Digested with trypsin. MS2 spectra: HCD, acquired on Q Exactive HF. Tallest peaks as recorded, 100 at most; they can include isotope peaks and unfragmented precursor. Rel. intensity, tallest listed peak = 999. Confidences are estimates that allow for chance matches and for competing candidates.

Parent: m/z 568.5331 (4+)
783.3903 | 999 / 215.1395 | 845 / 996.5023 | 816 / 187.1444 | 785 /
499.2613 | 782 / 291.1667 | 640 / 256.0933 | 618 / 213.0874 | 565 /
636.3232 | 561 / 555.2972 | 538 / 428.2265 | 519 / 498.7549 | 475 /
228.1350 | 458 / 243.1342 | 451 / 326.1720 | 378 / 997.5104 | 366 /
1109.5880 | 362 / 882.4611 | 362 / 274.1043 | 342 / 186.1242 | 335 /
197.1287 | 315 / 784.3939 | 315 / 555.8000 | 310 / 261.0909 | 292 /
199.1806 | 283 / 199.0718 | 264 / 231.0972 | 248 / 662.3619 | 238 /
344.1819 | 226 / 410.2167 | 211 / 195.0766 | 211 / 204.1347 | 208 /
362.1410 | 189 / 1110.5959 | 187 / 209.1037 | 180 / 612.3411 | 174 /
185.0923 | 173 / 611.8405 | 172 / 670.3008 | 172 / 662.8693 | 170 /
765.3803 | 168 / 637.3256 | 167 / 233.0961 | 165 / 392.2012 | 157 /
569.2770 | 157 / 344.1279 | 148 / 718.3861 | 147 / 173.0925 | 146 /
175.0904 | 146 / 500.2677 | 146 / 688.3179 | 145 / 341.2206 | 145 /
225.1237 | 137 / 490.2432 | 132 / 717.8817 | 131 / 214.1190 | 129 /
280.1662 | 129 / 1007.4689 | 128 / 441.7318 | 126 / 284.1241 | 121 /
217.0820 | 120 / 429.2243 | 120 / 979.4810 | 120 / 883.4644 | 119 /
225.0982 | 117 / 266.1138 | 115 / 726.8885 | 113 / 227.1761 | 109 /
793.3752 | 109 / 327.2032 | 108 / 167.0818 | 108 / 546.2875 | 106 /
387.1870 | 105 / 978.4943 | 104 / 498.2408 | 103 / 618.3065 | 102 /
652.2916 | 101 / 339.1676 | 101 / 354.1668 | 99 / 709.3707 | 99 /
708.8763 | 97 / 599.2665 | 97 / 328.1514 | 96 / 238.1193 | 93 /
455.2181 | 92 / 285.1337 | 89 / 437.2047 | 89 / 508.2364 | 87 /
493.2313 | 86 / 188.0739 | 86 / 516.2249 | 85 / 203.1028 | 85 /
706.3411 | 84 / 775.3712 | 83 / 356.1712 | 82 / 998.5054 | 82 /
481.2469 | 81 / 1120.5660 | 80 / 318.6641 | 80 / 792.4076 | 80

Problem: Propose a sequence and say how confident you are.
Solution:
* GSELETAMETLINVFHAHSGK (0.99)

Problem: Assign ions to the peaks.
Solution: 204.1347 y_2 +GK, 291.1667 y_3 +S, 428.2265 y_4 +H, 499.2613 y_5 +A, 636.3232 y_6 +H, 318.6641 y_6(2+), 783.3903 y_7 +F, 392.2012 y_7(2+), 882.4611 y_8 +V, 441.7318 y_8(2+), 996.5023 y_9 +N, 498.7549 y_9(2+), 1109.5880 y_10 +I, 555.2972 y_10(2+), 611.8405 y_11(2+) +L, 662.3619 y_12(2+) +T, 726.8885 y_13(2+) +E, 792.4076 y_14(2+) +M, 274.1043 b_3 +GSE, 387.1870 b_4 +L, 688.3179 b_7 +ETA, 186.1242 y_2-18, 410.2167 y_4-18, 618.3065 y_6-18, 765.3803 y_7-18, 978.4943 y_9-18, 979.4810 y_9-17, 490.2432 y_9-17(2+), 546.2875 y_10-18(2+), 717.8817 y_13-18(2+), 256.0933 b_3-18, 599.2665 b_6-18, 670.3008 b_7-18, 173.0925 internal TA, 187.1444 internal TL-28, 197.1287 internal TL-18, 199.0718 internal SE-18, 199.1806 internal LI-28, 203.1028 internal ET-28, 209.1037 internal HA, 213.0874 internal ET-18, 214.1190 internal NV, 215.1395 internal TL, 217.0820 internal SE, 225.0982 internal HS, 225.1237 internal EL-18, 227.1761 internal LI, 228.1350 internal IN, 231.0972 internal ET, 233.0961 internal ME-28, 243.1342 internal EL, 261.0909 internal ME, 285.1337 internal FH, 326.1720 internal LET-18, 327.2032 internal INV, 341.2206 internal LIN, 344.1279 internal MET-18, 344.1819 internal LET, 356.1712 internal FHA, 362.1410 internal MET, 493.2313 internal FHAH, 500.2677 y_5+i, 555.8000 y_10(2+)+i, 612.3411 y_11(2+)+i, 637.3256 y_6+i, 662.8693 y_12(2+)+i, 718.3861 y_13-18(2+)+i, 784.3939 y_7+i, 883.4644 y_8+i, 997.5104 y_9+i, 998.5054 y_9+2i, 1110.5959 y_10+i